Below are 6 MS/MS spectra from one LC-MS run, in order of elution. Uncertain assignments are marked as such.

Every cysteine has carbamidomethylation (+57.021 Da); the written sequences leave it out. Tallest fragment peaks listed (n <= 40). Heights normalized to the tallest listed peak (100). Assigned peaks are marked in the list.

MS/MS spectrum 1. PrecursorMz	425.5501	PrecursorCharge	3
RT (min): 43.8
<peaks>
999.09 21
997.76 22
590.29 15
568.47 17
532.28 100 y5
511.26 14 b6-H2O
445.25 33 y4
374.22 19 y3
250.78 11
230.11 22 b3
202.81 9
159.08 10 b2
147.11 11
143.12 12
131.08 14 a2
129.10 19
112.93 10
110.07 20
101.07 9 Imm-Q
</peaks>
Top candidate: TGAVAEDVSAQAR
Confidence in the match: highly likely, 90%
Chemical formula: C51H87N17O21
Matched intensity: 57%
Stretches of unproven order: T1-G2, V4-V8, Q11-R13

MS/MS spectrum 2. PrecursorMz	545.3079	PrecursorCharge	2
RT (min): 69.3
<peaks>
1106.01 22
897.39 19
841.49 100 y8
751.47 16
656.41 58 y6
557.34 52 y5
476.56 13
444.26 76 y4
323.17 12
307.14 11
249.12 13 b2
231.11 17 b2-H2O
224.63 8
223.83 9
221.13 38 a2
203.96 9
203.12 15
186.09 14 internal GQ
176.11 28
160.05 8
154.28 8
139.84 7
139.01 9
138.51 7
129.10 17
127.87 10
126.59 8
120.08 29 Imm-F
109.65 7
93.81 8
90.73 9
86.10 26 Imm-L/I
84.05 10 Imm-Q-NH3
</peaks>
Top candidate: FTGQVLPTAR
Confidence in the match: highly likely, 90%
Chemical formula: C49H80N14O14
Matched intensity: 62%
Stretches of unproven order: F1-T2, G3-Q4, P7-R10

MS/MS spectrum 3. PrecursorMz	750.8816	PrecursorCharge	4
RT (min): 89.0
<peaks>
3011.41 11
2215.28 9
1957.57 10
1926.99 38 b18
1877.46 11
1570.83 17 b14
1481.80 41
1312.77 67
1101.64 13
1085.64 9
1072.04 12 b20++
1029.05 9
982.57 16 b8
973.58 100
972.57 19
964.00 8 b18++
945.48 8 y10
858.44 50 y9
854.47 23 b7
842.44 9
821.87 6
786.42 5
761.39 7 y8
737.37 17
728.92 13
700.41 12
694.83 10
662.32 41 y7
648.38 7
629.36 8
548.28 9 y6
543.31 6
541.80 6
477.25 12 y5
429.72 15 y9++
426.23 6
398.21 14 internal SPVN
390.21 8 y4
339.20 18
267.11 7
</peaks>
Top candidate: DEQRLVLKPGESAFIGADESPVNASGTGR
Confidence in the match: highly likely, 90%
Chemical formula: C127H206N38O46
Matched intensity: 39%
Stretches of unproven order: D1-L7, P9-F14, I15-D18, G26-R29

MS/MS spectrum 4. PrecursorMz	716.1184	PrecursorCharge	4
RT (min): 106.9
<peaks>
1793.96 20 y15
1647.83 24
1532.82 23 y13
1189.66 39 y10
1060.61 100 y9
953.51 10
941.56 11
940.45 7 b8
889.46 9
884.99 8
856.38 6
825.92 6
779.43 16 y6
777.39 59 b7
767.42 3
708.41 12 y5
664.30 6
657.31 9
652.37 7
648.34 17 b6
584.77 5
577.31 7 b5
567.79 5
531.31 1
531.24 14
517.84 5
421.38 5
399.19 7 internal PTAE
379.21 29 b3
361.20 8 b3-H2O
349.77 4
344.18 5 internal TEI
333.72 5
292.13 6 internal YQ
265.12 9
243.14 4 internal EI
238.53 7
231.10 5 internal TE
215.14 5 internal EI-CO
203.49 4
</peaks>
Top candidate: HQIPTAEYQNFTEIEPALAYLREK
Confidence in the match: highly likely, 90%
Chemical formula: C130H197N33O40
Matched intensity: 70%
Stretches of unproven order: H1-I3, P4-T5, N10-F11, T12-I14, P16-L18, Y20-K24

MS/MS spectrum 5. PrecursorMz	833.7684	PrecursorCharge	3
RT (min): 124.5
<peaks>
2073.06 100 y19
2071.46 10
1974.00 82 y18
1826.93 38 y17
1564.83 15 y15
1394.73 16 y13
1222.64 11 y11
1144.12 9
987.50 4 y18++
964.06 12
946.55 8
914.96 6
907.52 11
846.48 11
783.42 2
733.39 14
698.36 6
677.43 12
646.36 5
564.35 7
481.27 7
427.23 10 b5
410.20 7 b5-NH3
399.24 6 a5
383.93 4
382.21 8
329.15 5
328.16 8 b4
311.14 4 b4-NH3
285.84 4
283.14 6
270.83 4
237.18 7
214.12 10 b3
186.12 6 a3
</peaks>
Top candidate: GGVNVVFFDGITAGEKDFSTLVAR
Confidence in the match: highly likely, 90%
Chemical formula: C113H175N29O35
Matched intensity: 67%
Stretches of unproven order: G1-V3, F8-D9, G10-I11, T12-A13, G14-R24

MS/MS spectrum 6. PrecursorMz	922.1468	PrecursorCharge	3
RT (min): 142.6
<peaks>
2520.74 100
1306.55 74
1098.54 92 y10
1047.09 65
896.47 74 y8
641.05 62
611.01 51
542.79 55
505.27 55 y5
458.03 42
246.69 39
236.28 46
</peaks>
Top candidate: ALAQQATETLGLVVGDVSDPFFGAMVK
Confidence in the match: about even, 60%

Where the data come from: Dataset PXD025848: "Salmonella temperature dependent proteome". The sample was sourced from Salmonella enterica subsp. enterica serovar Typhimurium str. 14028S. The study examines how Salmonella Typhimurium adapts its proteome to growth outside the host, combining nutrient-rich (LB) or minimal (PCN) medium with growth temperatures from 8 °C to 37 °C. Whole-cell lysates of wild-type cultures at late-log phase were analysed by label-free quantification, with three biological replicates per condition. Each lower temperature was compared with 37 °C in the same medium. Recorded for this sample: strain: 14028s (NCTC 12023); genotype: wild type; material: whole cell lysate; treatment: growth temperature 20 °C; medium: LB medium. Proteins were cut into peptides with trypsin. Recorded on Q Exactive.